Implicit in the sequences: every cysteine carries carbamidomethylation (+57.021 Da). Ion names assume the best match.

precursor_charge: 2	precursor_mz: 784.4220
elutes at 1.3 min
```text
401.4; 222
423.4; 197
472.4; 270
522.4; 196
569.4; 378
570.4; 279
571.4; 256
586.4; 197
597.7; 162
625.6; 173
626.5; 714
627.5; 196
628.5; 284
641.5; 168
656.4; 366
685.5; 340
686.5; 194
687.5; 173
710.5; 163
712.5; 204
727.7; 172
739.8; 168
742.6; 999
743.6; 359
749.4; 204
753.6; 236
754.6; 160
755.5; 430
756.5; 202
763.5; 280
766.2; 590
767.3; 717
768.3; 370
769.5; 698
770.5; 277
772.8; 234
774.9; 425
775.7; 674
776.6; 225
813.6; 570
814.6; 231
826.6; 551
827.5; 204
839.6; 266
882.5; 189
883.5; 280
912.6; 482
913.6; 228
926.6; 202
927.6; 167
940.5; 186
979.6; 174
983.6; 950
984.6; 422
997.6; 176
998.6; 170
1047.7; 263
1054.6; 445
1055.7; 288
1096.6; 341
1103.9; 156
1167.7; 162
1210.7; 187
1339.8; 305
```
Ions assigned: y9 at 983.6; y7 at 769.5; prec-H2O++ at 775.7; y10 at 1054.6; y9 isotope at 984.6; y10 isotope at 1055.7; y7 isotope at 770.5; b4 at 401.4; y6 at 712.5; y3 at 423.4; y8 at 882.5; y5 at 641.5; y11 at 1167.7
Leading candidate: LTEGIATLGAAFYP[Oxidation]K (prob. 0.70)

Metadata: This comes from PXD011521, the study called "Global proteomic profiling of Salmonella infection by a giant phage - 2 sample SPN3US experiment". The proteins were cleaved with trypsin. Instrument used: LTQ Orbitrap Velos. Fragment masses are of low resolution, good to about 0.5 m/z.